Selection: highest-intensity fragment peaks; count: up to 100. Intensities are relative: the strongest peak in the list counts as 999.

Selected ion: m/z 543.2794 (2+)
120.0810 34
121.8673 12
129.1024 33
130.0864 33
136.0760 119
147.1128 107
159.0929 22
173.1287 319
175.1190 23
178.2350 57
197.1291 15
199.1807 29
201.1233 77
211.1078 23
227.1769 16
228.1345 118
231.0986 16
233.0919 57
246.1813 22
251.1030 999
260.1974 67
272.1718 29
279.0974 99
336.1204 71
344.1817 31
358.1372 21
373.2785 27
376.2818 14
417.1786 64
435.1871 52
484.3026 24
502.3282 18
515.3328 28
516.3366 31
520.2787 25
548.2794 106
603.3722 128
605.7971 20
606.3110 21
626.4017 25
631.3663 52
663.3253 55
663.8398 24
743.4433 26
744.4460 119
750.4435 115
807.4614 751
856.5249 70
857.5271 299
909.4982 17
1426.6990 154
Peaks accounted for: y1 +K 147.1128, y2 +L 260.1974, y3 +I 373.2785, y4 +E 502.3282, y5 +T 603.3722, y6 +F 750.4435, y7 +G 807.4614, b2 +DY 279.0974, b3 +G 336.1204, y1-H2O 129.1024, y1-NH3 130.0864, a2 251.1030, IL-CO internal 199.1807, IL internal 227.1769, TE internal 231.0986, TEI internal 344.1817, GFTE internal 435.1871, imm. F 120.0810, imm. Y 136.0760
Match: DYGFTEILK (prob. 99%)
Molecular formula: C51H76N10O16 | Mass error: +0.2 ppm | Bond coverage: 7 of 8 | Observed mass: 1084.544 Da

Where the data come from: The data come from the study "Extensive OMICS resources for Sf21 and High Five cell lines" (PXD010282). Organisms in this study: Spodoptera frugiperda and Trichoplusia ni. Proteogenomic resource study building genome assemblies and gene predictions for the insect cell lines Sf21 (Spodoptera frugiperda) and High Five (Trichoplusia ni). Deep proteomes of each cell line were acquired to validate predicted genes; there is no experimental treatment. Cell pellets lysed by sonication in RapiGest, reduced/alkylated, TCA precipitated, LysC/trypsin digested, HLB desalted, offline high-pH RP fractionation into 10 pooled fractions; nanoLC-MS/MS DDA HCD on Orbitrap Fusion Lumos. Conditions of this sample: strain: High Five; material: cells; extract: tryptic peptides, high pH reversed-phase prefractionated; method: MaxQuant Andromeda peak list, HCD FTMS. The protease here was trypsin. Where isotope peaks gave a fragment's charge, it was converted to its singly charged m/z.